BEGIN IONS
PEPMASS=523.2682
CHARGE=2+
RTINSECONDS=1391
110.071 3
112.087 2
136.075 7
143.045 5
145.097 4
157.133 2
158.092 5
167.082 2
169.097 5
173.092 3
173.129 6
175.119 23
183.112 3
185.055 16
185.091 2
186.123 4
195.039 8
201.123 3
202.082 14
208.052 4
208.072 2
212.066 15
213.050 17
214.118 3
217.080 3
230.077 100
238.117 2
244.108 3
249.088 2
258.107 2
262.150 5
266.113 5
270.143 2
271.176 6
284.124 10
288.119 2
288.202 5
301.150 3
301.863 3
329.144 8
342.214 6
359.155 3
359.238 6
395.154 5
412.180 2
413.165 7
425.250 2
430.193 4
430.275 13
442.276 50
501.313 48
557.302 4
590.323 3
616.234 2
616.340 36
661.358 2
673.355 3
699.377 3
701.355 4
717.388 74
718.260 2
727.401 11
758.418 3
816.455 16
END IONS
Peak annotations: 175.119 is y1 +R | 288.202 is y2 +L | 359.238 is y3 +A | 430.275 is y4 +A | 501.313 is y5 +A | 616.340 is y6 +D | 717.388 is y7 +T | 816.455 is y8 +V | 230.077 is b2 +DN | 329.144 is b3 +V | 430.193 is b4 +T | 158.092 is y1-NH3 | 271.176 is y2-NH3 | 342.214 is y3-NH3 | 699.377 is y7-H2O | 212.066 is b2-H2O | 213.050 is b2-NH3 | 412.180 is b4-H2O | 413.165 is b4-NH3 | 202.082 is a2 | 301.150 is a3 | 173.129 is VT-CO internal | 183.112 is VT-H2O internal | 186.123 is NV-CO internal | 201.123 is VT internal | 214.118 is NV internal | 217.080 is TD internal | 258.107 is DAA internal | 288.119 is TDA internal | 359.155 is TDAA internal | 112.087 is immonium R-NH3
Proposed peptides:
- DNVTDAAALR | confident
Chemical formula: C42H72N14O17
Calculated mass: 1044.5200 Da
Mass error: +1.8 ppm
Explained intensity: 70%
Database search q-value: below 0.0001
Order not fixed by the main ion series: D1-N2

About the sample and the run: The sample was digested using trypsin. Instrument = Q Exactive; fragmentation = HCD.